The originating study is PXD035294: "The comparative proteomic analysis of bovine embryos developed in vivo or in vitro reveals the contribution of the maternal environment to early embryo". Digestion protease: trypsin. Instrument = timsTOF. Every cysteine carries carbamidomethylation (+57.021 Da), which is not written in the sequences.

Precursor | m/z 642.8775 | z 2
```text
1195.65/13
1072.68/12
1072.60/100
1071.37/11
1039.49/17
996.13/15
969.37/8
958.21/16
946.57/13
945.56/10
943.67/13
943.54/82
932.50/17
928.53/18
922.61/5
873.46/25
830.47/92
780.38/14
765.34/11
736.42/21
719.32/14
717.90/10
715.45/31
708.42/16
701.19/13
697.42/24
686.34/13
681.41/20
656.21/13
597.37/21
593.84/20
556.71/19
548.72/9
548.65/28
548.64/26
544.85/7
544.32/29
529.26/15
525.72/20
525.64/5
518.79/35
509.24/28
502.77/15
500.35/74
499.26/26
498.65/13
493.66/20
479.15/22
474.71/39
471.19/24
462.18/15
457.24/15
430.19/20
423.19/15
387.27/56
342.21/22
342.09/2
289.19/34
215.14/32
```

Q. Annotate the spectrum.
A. 342.21 b3; 387.27 y3; 500.35 y4; 597.37 y5-NH3; 715.45 y6; 830.47 y7; 943.54 y8; 1072.60 y9

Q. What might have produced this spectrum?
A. VIELDTNILVR
How sure: confident, 99%
Alternatives: none in contention

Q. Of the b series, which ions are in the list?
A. b3.